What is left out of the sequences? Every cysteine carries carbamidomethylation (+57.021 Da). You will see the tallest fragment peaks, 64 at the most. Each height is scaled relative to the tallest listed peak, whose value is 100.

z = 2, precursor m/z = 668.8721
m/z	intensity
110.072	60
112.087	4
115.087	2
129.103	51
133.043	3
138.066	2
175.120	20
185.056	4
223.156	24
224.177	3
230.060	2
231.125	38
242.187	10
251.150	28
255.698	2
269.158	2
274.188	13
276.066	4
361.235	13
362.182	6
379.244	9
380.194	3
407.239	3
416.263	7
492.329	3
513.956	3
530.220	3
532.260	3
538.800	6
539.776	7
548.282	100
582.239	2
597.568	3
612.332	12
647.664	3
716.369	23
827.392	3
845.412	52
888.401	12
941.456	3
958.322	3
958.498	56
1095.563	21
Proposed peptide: LKHLEGNELQR
Confidence: confident
Formula: C57H97N19O18
Calculated monoisotopic mass: 1335.7259 Da
Intensity explained: 72%
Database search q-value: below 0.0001
Source protein: Alpha-(1,6)-fucosyltransferase (Fut8, Q9WTS2)
Position in protein: 137-147
Protein's organism: Mus musculus
Fragment matches:
* 175.120 = y1
* 416.263 = y3
* 716.369 = y6
* 845.412 = y7
* 958.498 = y8
* 1095.563 = y9
* 548.282 = y9++
* 612.332 = y10++
* 242.187 = b2
* 379.244 = b3
* 492.329 = b4
* 224.177 = b2-H2O
* 361.235 = b3-H2O
* 223.156 = internal HL-CO
* 251.150 = internal HL
* 362.182 = internal HLE-H2O
* 380.194 = internal HLE
* 110.072 = imm(H)
* 112.087 = imm(R-NH3)

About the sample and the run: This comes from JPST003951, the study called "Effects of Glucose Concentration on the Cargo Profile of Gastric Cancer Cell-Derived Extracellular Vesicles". Organism(s): Mus musculus. Conditions of this sample: strain: GAN-KP gastric cancer cells; material: extracellular vesicles from conditioned medium. Digested with trypsin. Run on Q Exactive.